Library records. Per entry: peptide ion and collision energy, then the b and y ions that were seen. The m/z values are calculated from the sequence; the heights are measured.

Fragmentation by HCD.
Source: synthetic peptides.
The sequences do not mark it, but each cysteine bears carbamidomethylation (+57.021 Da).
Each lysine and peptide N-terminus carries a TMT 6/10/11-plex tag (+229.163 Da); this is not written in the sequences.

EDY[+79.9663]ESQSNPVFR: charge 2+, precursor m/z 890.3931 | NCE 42
175.119 100 y1
322.187 34 y2
359.213 48 b1
421.256 5 y3
474.240 95 b2
518.309 76 y4
632.352 18 y5
717.269 23 b3
719.383 21 y6
846.312 40 b4
847.442 8 y7
933.344 13 b5
934.474 23 y8
1061.403 11 b6
1063.517 7 y9
1148.435 4 b7
1262.478 19 b8
1306.546 9 y10

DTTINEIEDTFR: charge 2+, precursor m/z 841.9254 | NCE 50
175.119 100 y1
322.187 19 y2
345.197 84 b1
423.235 45 y3
446.245 46 b2
538.262 8 y4
547.292 78 b3
660.377 30 b4
667.305 2 y5
774.419 34 b5
780.389 4 y6
903.462 12 b6

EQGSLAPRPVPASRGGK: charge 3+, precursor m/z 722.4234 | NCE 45
359.213 70 b1
376.276 48 y1
433.297 45 y2
487.271 31 b2
490.319 59 y3
534.804 12 b8^2
544.293 38 b3
549.335 26 y9^2
631.325 100 b4
744.409 86 b5
815.446 90 b6
839.999 14 y15^2
895.497 31 b16^2
901.542 36 y7
1097.663 71 y9

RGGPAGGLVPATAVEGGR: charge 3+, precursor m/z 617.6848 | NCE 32
175.119 2 y1
289.162 7 y3
391.727 8 b7^2
418.204 5 y4
429.227 40 y9^2
448.269 66 b8^2
478.762 4 y10^2
497.803 100 b9^2
517.273 6 y5
546.330 3 b10^2
581.848 5 b11^2
588.310 7 y6
632.372 4 b12^2
667.891 4 b13^2
668.404 2 b5
689.358 14 y7
717.425 2 b14^2
760.395 9 y8
781.946 3 b15^2
782.447 5 b7
857.448 71 y9
895.531 14 b8
956.516 3 y10
994.600 17 b9

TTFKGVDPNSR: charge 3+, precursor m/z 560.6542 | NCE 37
175.119 8 y1
262.151 2 y2
331.218 3 b1
432.266 3 b2
468.800 4 b4^2
473.247 100 y4
497.310 6 b5^2
546.845 6 b6^2
579.334 2 b3
604.358 87 b7^2
624.849 1 y9^2
675.372 3 y10^2
709.906 3 b9^2
744.363 3 y7
753.422 3 b10^2

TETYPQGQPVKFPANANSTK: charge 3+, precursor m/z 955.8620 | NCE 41
331.218 31 b1
376.276 49 y1
460.260 79 b2
477.323 25 y2
561.308 99 b3
564.355 29 y3
678.398 25 y4
724.371 100 b4
749.435 20 y5
768.451 8 y10^2
821.424 6 b5
844.475 13 b11^2
863.478 13 y6
866.512 10 y12^2
934.516 11 y7
949.483 14 b6
1006.504 10 b7
1031.568 56 y8
1071.607 6 y16^2
1134.563 25 b8
1178.637 16 y9
1330.684 5 b10

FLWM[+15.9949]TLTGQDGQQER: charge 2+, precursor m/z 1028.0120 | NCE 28
175.119 25 y1
377.239 50 b1
490.323 62 b2
617.300 100 y5
676.402 38 b3
823.437 12 b4
917.407 25 y8
1037.569 12 b6

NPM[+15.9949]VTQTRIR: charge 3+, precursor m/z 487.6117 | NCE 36
175.119 48 y1
222.656 5 y3^2
273.180 5 y4^2
288.203 9 y2
337.209 19 y5^2
344.213 100 b1
387.733 10 y6^2
437.267 12 y7^2
441.266 5 b2
444.304 2 y3
545.352 6 y4
559.311 10 y9^2
587.316 9 b8^2
588.301 21 b3
643.858 2 b9^2
673.410 7 y5
687.370 4 b4
774.458 11 y6
788.417 1 b5
873.526 4 y7

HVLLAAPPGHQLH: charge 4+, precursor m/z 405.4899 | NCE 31
156.077 42 y1
184.118 7 b1^2
233.652 10 b2^2
262.473 2 y7^3
267.643 6 y4^2
269.161 5 y2
290.194 16 b3^2
344.680 25 y6^2
346.736 22 b4^2
367.229 100 b1
382.255 20 b5^2
393.206 95 y7^2
397.219 4 y3
417.774 6 b6^2
428.725 7 y8^2
464.243 2 y9^2
466.298 89 b2
520.785 1 y10^2
534.278 9 y4
579.382 38 b3
591.300 9 y5
688.353 38 y6
692.466 6 b4
763.503 5 b5
785.405 24 y7
834.540 2 b6
856.442 2 y8
927.480 1 y9

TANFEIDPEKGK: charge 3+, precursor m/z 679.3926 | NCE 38
331.218 6 b1
376.276 2 y1
395.781 7 y3^2
402.255 4 b2
433.297 4 y2
460.302 1 y4^2
508.829 100 y5^2
516.298 6 b3
566.342 1 y6^2
663.366 2 b4
792.409 4 b5
905.493 1 b6
1016.650 2 y5
1020.520 13 b7

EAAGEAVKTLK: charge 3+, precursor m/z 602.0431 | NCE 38
359.213 75 b1
376.276 100 y1
430.250 25 b2
474.336 25 y4^2
489.360 25 y2
559.389 25 y6^2
590.407 50 y3
607.861 25 b8^2
687.351 25 b5
723.458 25 y10^2

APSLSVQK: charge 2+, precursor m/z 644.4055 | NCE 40
301.207 100 b1
376.276 45 y1
398.260 5 b2
485.292 18 b3
494.305 2 y7^2
504.334 47 y2
598.376 11 b4
603.403 22 y3
685.408 24 b5
690.435 31 y4
784.477 8 b6
803.519 9 y5
890.551 8 y6
912.535 6 b7
987.604 37 y7

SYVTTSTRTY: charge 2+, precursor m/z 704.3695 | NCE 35
182.081 36 y1
283.129 53 y2
317.202 100 b1
439.230 12 y3
480.266 81 b2
540.278 12 y4
563.309 79 b8^2
579.334 73 b3
613.833 25 b9^2
627.310 14 y5
680.382 46 b4
728.357 14 y6
781.429 27 b5
829.405 32 y7
868.461 21 b6
928.473 23 y8
969.509 10 b7
1091.537 22 y9

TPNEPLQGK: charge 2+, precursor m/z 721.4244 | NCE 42
331.218 100 b1
376.276 57 y1
433.297 81 y2
542.314 18 b3
561.356 47 y3
671.356 34 b4
674.440 16 y4
768.409 5 b5
771.493 97 y5
881.493 5 b6
900.535 10 y6
1014.578 9 y7
1111.631 28 y8